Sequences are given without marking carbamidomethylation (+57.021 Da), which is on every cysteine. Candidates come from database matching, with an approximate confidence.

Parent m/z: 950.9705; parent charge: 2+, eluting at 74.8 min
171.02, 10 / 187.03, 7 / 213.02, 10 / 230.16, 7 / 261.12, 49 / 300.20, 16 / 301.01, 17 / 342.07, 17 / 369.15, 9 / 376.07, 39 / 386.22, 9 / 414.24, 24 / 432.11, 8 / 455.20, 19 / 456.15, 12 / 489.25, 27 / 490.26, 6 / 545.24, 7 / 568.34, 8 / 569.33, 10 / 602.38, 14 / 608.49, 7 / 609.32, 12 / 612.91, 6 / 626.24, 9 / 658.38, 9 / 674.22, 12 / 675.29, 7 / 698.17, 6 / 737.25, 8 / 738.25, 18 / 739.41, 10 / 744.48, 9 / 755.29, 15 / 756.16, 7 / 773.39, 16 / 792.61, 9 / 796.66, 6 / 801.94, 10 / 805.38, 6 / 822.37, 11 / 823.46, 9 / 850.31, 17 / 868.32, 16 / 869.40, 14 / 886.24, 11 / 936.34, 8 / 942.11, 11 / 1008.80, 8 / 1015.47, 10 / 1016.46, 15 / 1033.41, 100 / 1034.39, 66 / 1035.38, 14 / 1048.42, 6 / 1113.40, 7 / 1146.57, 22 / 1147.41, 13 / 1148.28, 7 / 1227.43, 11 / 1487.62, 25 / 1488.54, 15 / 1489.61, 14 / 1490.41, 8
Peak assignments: y2 +NK = 261.12, y3 +D = 376.07, y4 +I = 489.25, y5 +L = 602.38, y7 +GY = 822.37, y8 +N = 936.34, y9 +P = 1033.41, y10 +L = 1146.57, y13 +PDE = 1487.62, y13^2 = 744.48, b2 +LG = 171.02, b3 +E = 300.20, b4 +N = 414.24, b6 +PD = 626.24, b7 +E = 755.29, b8 +L = 868.32, y7-NH3 = 805.38, y9-H2O = 1015.47, y9-NH3 = 1016.46, b6-H2O = 608.49, b6-NH3 = 609.32, b7-H2O = 737.25, b7-NH3 = 738.25, b8-H2O = 850.31, a4 = 386.22, prec-H2O^2 = 942.11, y4 M+1 = 490.26, b7-NH3 M+1 = 739.41, b7 M+1 = 756.16, y9 M+1 = 1034.39, y10 M+1 = 1147.41, y13 M+1 = 1488.54
Candidate: LGENPDELPNGYLIDNK (99%)
Theoretical neutral mass: 1899.9214 Da
Share of listed intensity explained: 66%
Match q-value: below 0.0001
Taxon: Filifactor alocis
Order not fixed by the main ion series: L1-G2, P5-D6, G11-Y12, N16-K17

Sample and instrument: The sample under study is from Filifactor alocis. Recorded for this sample: material: cells; medium: fastidious anaerobe agar; time: 3 days; extract: tryptic digest (PreOmics iST). Protein cleavage by trypsin. Acquired on Orbitrap Fusion with HCD. Fragments were measured at unit resolution, so match them within 0.5 m/z.